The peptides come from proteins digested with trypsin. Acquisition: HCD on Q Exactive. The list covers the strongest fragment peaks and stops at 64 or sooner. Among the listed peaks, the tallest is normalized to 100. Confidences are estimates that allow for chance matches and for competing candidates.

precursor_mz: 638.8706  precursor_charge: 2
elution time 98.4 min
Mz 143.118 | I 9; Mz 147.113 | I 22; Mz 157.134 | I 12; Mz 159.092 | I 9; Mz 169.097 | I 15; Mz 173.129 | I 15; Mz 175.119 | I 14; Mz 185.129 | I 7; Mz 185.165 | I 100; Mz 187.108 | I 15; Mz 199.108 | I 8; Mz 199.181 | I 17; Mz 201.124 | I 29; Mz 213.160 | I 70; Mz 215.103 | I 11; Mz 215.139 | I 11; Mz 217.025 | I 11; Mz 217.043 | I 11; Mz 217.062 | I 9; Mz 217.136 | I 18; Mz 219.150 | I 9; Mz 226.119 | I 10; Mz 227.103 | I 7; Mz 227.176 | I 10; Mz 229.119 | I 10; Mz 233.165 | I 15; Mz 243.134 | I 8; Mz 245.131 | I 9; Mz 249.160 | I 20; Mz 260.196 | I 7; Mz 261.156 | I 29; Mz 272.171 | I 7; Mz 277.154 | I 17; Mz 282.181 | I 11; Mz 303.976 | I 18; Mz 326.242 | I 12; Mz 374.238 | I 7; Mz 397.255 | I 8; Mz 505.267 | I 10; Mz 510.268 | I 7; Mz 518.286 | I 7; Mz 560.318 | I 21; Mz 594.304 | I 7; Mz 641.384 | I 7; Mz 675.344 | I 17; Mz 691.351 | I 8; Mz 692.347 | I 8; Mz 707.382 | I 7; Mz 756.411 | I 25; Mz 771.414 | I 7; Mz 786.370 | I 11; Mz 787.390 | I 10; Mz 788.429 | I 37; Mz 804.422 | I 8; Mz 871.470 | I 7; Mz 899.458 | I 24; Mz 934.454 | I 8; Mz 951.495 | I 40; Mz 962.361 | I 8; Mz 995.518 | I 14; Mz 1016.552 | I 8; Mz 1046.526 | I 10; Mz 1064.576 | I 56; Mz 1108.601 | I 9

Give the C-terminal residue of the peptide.
Lysine [K].

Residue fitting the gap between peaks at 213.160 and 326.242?
The observed gap, 113.082, agrees with the residue mass of leucine or isoleucine (L/I), 113.084.

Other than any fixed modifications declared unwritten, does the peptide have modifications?
No.

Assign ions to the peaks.
147.11 is y1, 261.16 is y2, 374.24 is y3, 560.32 is y4, 675.34 is y5, 788.43 is y6, 951.50 is y7, 1064.58 is y8, 213.16 is b2, 326.24 is b3, 771.41 is y6-NH3, 934.45 is y7-NH3, 185.17 is a2, 199.18 is internal IL-CO, 201.12 is internal LD-CO, 227.18 is internal IL, 229.12 is internal LD, 249.16 is internal LY-CO, 277.15 is internal LY, 505.27 is internal LYLD, 159.09 is W immonium

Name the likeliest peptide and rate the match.
VILYLDWINK, 0.99

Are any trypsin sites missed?
No site was missed.

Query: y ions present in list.
y1, y2, y3, y4, y5, y6, y7 and y8.

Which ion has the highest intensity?
Identity of m/z 185.165: a2 - the first 2 residues (VI), charge 1+, minus CO.